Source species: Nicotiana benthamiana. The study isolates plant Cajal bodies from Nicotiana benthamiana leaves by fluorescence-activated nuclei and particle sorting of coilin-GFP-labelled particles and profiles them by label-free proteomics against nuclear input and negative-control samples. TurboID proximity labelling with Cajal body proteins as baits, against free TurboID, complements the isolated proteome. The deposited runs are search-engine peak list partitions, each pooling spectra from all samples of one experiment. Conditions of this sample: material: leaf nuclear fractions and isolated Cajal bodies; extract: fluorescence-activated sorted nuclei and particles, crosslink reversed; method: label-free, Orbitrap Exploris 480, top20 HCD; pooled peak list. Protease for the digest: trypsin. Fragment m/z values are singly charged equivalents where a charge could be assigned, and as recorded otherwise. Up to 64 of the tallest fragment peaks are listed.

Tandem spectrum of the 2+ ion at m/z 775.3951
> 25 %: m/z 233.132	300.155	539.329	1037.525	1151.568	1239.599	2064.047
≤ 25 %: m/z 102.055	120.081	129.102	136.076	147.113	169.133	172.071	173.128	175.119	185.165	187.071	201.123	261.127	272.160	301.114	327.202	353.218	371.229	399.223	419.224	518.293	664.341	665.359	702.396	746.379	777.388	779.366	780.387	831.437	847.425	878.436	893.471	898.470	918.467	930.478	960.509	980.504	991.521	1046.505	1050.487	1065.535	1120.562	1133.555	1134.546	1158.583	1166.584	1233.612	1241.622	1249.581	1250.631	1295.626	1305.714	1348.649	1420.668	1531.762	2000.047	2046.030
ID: ADLVNGSLDFVNSAK
Probability: 99%
Mods: none; Chemical formula: C67H108N18O24; Monoisotopic mass: 1548.7784 Da; Precursor mass error: -1.8 ppm; Observed mass: 1548.776 Da; Order not shown by the fragments: A1-D2, N12-A14
Peak assignments: 120.081: immonium F, 129.102: y1-H2O, 147.113: y1, 172.071: int NG, 187.071: b2, 201.123: y2-NH3, 272.160: a3, 300.155: b3, 327.202: int LVN, 371.229: a4, 399.223: b4, 419.224: y4, 518.293: y5, 665.359: y6, 780.387: y7, 893.471: y8, 980.504: y9, 1037.525: y10, 1133.555: y11-H2O, 1134.546: y11-NH3, 1151.568: y11, 1233.612: y12-NH3, 1250.631: y12